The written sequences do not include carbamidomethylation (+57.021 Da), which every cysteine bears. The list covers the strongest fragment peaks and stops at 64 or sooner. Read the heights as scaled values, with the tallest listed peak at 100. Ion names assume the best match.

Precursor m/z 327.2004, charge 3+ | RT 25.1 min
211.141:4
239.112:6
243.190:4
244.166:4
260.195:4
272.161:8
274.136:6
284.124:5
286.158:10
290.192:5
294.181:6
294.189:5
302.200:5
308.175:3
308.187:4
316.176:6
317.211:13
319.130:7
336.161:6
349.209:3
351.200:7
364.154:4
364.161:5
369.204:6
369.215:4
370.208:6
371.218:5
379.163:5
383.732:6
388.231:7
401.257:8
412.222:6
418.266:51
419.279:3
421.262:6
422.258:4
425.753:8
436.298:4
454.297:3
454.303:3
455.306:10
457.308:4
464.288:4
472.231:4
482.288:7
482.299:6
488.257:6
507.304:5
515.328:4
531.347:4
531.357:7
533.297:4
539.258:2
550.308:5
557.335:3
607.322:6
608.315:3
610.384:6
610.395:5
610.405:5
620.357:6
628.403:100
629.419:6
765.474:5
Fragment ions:
m/z 260.195: y2 +LK
m/z 418.266: y4 +TG
m/z 531.347: y5 +L
m/z 628.403: y6 +P
m/z 765.474: y7 +H
m/z 610.395: y6-H2O
m/z 272.161: internal LTG
m/z 369.215: internal PLTG
m/z 482.299: internal PLTGL
Plausible peptides:
  ITHPLTGLK (90%)
Precursor error: -7.0 ppm
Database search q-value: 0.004
Source protein: H(2):CoB-CoM heterodisulfide,ferredoxin reductase subunit B (NEF87_001640, A0ABY6HPB2)
Position in protein: 139-147
Neutral mass: 978.579 Da
Order taken from the database: I1-T2, T6-G7, L8-K9

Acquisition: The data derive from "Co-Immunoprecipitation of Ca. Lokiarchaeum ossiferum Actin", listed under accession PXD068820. Origin (species): Candidatus Lokiarchaeum ossiferum. Sample details: material: formaldehyde-crosslinked cell lysate; treatment: anti-Lokiactin antibody pull-down; extract: immunoprecipitation, on-bead digest. Digested with trypsin. Note that the instrument was timsTOF HT.